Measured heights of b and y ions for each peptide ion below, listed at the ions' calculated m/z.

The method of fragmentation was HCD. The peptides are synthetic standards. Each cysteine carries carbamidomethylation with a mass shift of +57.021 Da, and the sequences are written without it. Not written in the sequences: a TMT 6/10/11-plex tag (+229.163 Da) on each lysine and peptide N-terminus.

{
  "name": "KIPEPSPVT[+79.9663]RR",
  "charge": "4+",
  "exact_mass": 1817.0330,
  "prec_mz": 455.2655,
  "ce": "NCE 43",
  "mz": [166.114, 175.119, 294.218, 331.220, 350.760, 399.286, 463.807, 512.334, 555.850, 587.428, 700.512, 926.608],
  "intensity": [30, 460, 380, 20, 890, 30, 1000, 80, 120, 80, 40, 10],
  "assignment": ["y2^2", "y1", "b1^2", "y2", "b2^2", "b3^2", "b4^2", "b5^2", "b6^2", "b1", "b2", "b4"]
}

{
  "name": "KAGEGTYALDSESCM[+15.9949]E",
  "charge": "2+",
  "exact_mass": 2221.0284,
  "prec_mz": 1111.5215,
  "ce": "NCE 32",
  "mz": [295.096, 455.126, 542.159, 587.428, 618.853, 658.465, 671.201, 675.395, 715.487, 732.909, 758.233, 776.425, 840.946, 844.529, 873.260, 884.462, 901.551, 964.477, 986.344, 1002.598, 1037.995, 1165.662, 1236.699, 1349.783, 1464.810, 1551.842, 1680.885, 1767.917],
  "intensity": [430, 270, 130, 230, 450, 100, 10, 230, 30, 1000, 50, 190, 350, 180, 20, 230, 50, 140, 10, 110, 50, 150, 210, 120, 160, 30, 40, 10],
  "assignment": ["y2", "y3", "y4", "b1", "b8^2", "b2", "y5", "b9^2", "b3", "b10^2", "y6", "b11^2", "b12^2", "b4", "y7", "b13^2", "b5", "b14^2", "y8", "b6", "b15^2", "b7", "b8", "b9", "b10", "b11", "b12", "b13"]
}

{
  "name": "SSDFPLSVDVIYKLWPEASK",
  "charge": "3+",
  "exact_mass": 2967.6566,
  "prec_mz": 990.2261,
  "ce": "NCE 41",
  "mz": [317.202, 376.276, 404.234, 463.308, 519.261, 534.345, 663.387, 666.330, 708.934, 760.440, 763.382, 790.466, 876.466, 896.542, 946.520, 955.537, 963.498, 1012.079, 1059.604, 1062.567, 1177.594, 1276.662, 1389.746],
  "intensity": [110, 190, 80, 150, 1000, 200, 60, 380, 20, 630, 60, 20, 110, 10, 160, 70, 70, 30, 50, 30, 170, 70, 30],
  "assignment": ["b1", "y1", "b2", "y2", "b3", "y3", "y4", "b4", "y8^2", "y5", "b5", "y9^2", "b6", "y11^2", "y6", "b13^2", "b7", "b14^2", "y7", "b8", "b9", "b10", "b11"]
}

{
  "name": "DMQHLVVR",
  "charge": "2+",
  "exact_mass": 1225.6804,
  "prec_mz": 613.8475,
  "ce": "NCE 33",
  "mz": [175.119, 274.187, 345.197, 371.181, 373.256, 427.723, 476.238, 477.257, 486.340, 526.792, 604.296, 623.399, 741.355, 751.457, 854.439, 882.498, 953.508, 1052.576],
  "intensity": [1000, 70, 300, 590, 60, 520, 80, 380, 70, 160, 210, 100, 180, 60, 160, 250, 170, 130],
  "assignment": ["y1", "y2", "b1", "b4^2", "y3", "b5^2", "b2", "b6^2", "y4", "b7^2", "b3", "y5", "b4", "y6", "b5", "y7", "b6", "b7"]
}

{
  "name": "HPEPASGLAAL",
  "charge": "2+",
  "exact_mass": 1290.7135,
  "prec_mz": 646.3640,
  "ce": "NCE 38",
  "mz": [132.102, 203.139, 274.176, 367.229, 381.211, 424.727, 453.238, 464.282, 509.780, 531.314, 545.298, 580.817, 593.324, 761.414, 848.446, 905.468, 1018.552, 1089.589],
  "intensity": [140, 170, 20, 640, 360, 100, 1000, 30, 180, 20, 70, 20, 910, 70, 30, 380, 70, 20],
  "assignment": ["y1", "y2", "y3", "b1", "b5^2", "b6^2", "b7^2", "b2", "b8^2", "y6", "b9^2", "b10^2", "b3", "b5", "b6", "b7", "b8", "b9"]
}

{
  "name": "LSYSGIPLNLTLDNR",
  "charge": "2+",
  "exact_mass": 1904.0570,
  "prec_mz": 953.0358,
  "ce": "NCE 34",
  "mz": [175.119, 289.162, 343.254, 404.189, 430.286, 593.350, 618.321, 680.382, 737.403, 738.396, 850.487, 1055.584, 1312.722, 1562.817],
  "intensity": [150, 1000, 350, 50, 250, 150, 50, 150, 350, 150, 600, 400, 50, 50],
  "assignment": ["y1", "y2", "b1", "y3", "b2", "b3", "y5", "b4", "b5", "y13^2", "b6", "y9", "y12", "y14"]
}

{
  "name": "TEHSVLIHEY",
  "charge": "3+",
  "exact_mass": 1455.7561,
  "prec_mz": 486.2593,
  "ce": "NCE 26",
  "mz": [182.081, 299.163, 311.124, 342.679, 392.214, 448.183, 448.756, 460.260, 505.298, 561.267, 573.827, 597.319, 638.348, 674.351, 684.351, 773.419, 860.451, 896.504, 1009.588],
  "intensity": [240, 1000, 90, 700, 410, 510, 960, 990, 240, 190, 310, 290, 80, 510, 100, 230, 280, 260, 450],
  "assignment": ["y1", "b3^2", "y2", "b4^2", "b5^2", "y3", "b6^2", "b2", "b7^2", "y4", "b8^2", "b3", "b9^2", "y5", "b4", "y6", "y7", "b6", "b7"]
}

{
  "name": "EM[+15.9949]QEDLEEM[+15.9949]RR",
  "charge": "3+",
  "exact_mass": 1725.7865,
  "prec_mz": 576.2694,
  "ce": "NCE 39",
  "mz": [166.114, 175.119, 239.631, 304.153, 331.220, 359.213, 368.674, 425.216, 482.729, 506.248, 547.251, 607.298, 611.280, 634.307, 736.341, 763.349, 878.376, 991.460],
  "intensity": [98, 426, 229, 164, 312, 213, 33, 1000, 148, 131, 33, 49, 49, 98, 33, 49, 246, 33],
  "assignment": ["y2^2", "y1", "y3^2", "y4^2", "y2", "b1", "y5^2", "y6^2", "y7^2", "b2", "y8^2", "y4", "y9^2", "b3", "y5", "b4", "b5", "b6"]
}